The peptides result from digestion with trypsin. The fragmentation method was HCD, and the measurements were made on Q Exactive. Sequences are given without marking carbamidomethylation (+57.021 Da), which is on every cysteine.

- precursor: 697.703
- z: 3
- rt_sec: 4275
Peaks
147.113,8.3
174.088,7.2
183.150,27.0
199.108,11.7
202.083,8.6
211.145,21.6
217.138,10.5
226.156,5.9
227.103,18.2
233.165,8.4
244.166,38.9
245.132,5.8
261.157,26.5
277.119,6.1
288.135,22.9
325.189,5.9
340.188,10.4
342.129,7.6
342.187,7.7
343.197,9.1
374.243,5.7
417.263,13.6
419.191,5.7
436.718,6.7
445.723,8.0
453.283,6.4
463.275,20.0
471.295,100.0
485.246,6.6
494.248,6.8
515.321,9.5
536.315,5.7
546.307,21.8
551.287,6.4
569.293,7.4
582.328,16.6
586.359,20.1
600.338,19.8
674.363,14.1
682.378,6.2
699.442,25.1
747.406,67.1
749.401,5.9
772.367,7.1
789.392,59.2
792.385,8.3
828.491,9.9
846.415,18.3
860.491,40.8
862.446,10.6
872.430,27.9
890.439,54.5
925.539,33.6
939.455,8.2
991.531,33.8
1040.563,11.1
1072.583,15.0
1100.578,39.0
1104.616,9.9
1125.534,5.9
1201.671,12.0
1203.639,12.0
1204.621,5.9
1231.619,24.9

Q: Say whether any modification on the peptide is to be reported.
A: The answer is no.

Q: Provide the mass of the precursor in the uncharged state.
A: Evaluating 3 × (m/z − 1.00728) gives 2090.087 Da.

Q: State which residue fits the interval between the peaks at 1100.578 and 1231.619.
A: Gap of 131.041 observed, consistent with residue mass 131.040 for methionine (M).

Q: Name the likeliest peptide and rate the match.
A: RFLEQDTPLMIFEPLGGK 0.99

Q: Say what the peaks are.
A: y1 (147.113); y3 (261.157); y4 (374.243); y5 (471.295); y6 (600.338); y7 (747.406); y8 (860.491); y9 (991.531); y10 (1104.616); y11 (1201.671); b3 (417.263); b4 (546.307); b5 (674.363); b6 (789.392); b7 (890.439); b7++ (445.723); b8++ (494.248); b9 (1100.578); b10 (1231.619); y6-H2O (582.328); b6-NH3 (772.367); b7-H2O (872.430); b7-H2O++ (436.718); b8-H2O++ (485.246); a7 (862.446); a9 (1072.583); PL-CO internal (183.150); TP internal (199.108); PL internal (211.145); LM-CO internal (217.138); EP internal (227.103); LM internal (245.132); FE internal (277.119); PLGG internal (325.189); EPL internal (340.188); PLM internal (342.187)

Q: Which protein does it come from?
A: Berberine bridge enzyme-like 22 (FAD-OXR, Q9SUC6, Arabidopsis thaliana), residues 393 to 410; the same sequence is also encoded elsewhere (other genes: 4).

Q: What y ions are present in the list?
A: y1, y3, y4, y5, y6, y7, y8, y9, y10 and y11.

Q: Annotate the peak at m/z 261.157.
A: Assignment for m/z 261.157: y3, i.e. the last 3 residues (GGK), charge 1+.

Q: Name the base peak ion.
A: The annotation at m/z 471.295 is y5, which stands for the last 5 residues (PLGGK), charge 1+.